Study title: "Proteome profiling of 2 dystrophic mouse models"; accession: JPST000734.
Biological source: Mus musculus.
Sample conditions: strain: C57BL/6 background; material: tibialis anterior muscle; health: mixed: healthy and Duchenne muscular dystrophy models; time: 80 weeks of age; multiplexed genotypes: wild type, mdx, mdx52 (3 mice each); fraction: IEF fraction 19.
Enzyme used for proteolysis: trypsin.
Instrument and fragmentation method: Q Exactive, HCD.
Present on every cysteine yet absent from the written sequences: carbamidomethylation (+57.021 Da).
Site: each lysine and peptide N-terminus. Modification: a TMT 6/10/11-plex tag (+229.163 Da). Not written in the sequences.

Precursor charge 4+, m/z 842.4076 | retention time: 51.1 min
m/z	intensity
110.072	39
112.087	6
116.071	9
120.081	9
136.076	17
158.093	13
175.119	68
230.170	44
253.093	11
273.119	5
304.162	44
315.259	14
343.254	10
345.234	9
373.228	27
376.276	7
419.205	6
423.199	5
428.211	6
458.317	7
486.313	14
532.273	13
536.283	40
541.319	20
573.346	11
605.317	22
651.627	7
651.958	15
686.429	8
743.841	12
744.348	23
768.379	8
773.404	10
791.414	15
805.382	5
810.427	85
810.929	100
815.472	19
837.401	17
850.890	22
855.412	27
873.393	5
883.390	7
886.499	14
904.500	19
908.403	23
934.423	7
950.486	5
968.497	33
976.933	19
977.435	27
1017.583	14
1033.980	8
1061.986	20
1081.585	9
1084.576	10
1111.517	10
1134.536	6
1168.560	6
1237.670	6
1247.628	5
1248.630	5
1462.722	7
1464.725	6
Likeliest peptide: IM[Oxidation]DYSLLVGIHDVDRAEQEEM[Oxidation]EVEER 0.90
Mods: oxidation on M2 and oxidation on M21
Chemical formula: C139[13C]4H229N36[15N]O52S2
Precursor mass error: +1.6 ppm
Bonds covered: 10 of 25
Species: Mus musculus
Precursor neutral mass: 3365.601 Da
Annotated peaks:
110.072	39	imm. H
112.087	6	imm. R-NH3
116.071	9	?
120.081	9	?
136.076	17	imm. Y
158.093	13	y1-NH3
175.119	68	y1
230.170	44	cleaved tag
253.093	11	?
273.119	5	?
304.162	44	y2
315.259	14	a1
343.254	10	b1
345.234	9	?
373.228	27	?
376.276	7	?
419.205	6	?
423.199	5	GIHD internal
428.211	6	?
458.317	7	?
486.313	14	?
532.273	13	y4
536.283	40	?
541.319	20	b3-CH4SO
573.346	11	?
605.317	22	b3
651.627	7	?
651.958	15	?
686.429	8	?
743.841	12	?
744.348	23	y6-CH4SO
768.379	8	b4
773.404	10	?
791.414	15	b5-CH4SO
805.382	5	?
810.427	85	?
810.929	100	?
815.472	19	?
837.401	17	b5-H2O
850.890	22	?
855.412	27	b5
873.393	5	y7-CH4SO
883.390	7	?
886.499	14	?
904.500	19	b6-CH4SO
908.403	23	?
934.423	7	?
950.486	5	b6-H2O
968.497	33	b6
976.933	19	?
977.435	27	?
1017.583	14	b7-CH4SO
1033.980	8	?
1061.986	20	?
1081.585	9	b7
1084.576	10	?
1111.517	10	?
1134.536	6	?
1168.560	6	?
1237.670	6	b9
1247.628	5	?
1248.630	5	?
1462.722	7	?
1464.725	6	?